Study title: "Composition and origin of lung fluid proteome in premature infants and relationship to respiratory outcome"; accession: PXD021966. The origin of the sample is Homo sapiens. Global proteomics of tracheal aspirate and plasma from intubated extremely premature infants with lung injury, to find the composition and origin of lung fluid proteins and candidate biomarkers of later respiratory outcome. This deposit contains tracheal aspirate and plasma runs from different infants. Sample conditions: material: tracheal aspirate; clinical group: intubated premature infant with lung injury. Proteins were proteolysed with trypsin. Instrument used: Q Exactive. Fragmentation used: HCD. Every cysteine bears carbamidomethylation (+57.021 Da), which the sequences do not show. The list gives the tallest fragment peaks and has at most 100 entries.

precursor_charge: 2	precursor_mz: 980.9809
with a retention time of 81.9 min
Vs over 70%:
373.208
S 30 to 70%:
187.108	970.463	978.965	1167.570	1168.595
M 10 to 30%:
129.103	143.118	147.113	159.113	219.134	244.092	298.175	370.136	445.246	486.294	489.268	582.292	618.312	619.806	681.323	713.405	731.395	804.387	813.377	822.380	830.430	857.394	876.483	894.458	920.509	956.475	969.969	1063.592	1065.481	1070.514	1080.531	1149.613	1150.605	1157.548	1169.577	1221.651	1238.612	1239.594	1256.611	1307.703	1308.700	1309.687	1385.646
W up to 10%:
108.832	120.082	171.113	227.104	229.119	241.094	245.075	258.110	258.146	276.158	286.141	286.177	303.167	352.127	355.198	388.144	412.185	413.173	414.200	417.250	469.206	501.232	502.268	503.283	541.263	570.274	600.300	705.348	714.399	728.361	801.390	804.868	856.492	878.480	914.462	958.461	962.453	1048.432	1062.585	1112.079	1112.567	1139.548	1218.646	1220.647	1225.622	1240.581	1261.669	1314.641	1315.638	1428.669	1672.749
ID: SPIFGPEEVNSVEGNSVSI
ID confidence: firm
Modified residues: none
Monoisotopic mass: 1959.9426 Da
Mass error: +2.4 ppm
Matched intensity: 16%
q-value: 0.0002
From protein: Polymeric immunoglobulin receptor (PIGR, P01833)
Specificity: one end was not made by the enzyme
Residues the ladder does not order: S1-I3, P6-E7, G14-V17, S18-I19
Peak annotations:
b9	956.475
b12	1256.611
b4	445.246
y2	219.134
b13	1385.646
b8	857.394
b3	298.175
b12-H2O	1238.612
b10	1070.514
b11	1157.548
b12-NH3	1239.594
b5	502.268
y7	705.348
b7	728.361
imm F	120.082
b11-H2O	1139.548
a4	417.250